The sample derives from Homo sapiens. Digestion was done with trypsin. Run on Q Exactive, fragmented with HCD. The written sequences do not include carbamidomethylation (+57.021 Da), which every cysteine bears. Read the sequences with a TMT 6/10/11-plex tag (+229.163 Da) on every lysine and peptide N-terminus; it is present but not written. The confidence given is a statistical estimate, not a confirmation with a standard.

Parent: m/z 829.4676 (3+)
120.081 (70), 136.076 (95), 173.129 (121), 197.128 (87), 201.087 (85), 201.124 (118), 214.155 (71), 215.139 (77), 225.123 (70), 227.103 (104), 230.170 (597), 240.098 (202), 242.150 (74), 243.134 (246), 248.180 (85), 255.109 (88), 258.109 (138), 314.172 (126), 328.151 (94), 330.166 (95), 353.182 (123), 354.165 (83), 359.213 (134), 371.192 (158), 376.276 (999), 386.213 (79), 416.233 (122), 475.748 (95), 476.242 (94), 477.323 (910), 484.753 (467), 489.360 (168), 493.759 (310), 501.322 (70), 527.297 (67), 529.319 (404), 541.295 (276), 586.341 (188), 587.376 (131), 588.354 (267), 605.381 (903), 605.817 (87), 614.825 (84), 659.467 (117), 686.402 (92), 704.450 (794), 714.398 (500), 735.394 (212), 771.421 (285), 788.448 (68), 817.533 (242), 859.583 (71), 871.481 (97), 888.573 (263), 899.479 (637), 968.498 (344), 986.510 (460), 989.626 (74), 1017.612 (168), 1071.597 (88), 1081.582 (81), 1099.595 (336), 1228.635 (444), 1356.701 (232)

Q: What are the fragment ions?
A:
mz,ion
376.28,y1
477.32,y2
605.38,y3
704.45,y4
899.48,b7
230.17,cleaved tag
714.40,b5
986.51,b8
1228.64,b10
529.32,b3
968.50,b8-H2O
1099.60,b9
771.42,b6
588.35,y3-NH3
888.57,y6
243.13,int(LE)
817.53,y5
1356.70,b11
240.10,int(EQ-H2O)
586.34,b4
1017.61,y7
371.19,int(LEQ)
258.11,int(EQ)
359.21,b1
587.38,y3-H2O
314.17,int(LEA)
353.18,int(LEQ-H2O)
416.23,b2
173.13,int(SL-CO)
201.12,int(SL)
871.48,a7
330.17,int(SLE)
686.40,a5
1071.60,a9
201.09,int(EA)
1081.58,b9-H2O
215.14,int(LE-CO)
242.15,int(QL)
214.16,int(QL-CO)
225.12,int(LE-H2O)
501.32,a3

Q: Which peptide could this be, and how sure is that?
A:
1. EGLGQGQSLEQLEALVQTK (prob. 0.99)

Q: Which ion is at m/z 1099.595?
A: Ion b9 is the peak at m/z 1099.595: the first 9 residues (EGLGQGQSL), charge 1+.

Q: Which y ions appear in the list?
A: y1, y2, y3, y4, y5, y6 and y7.

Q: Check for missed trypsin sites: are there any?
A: None were missed.

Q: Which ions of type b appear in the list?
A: b1, b2, b3, b4, b5, b6, b7, b8, b9, b10 and b11.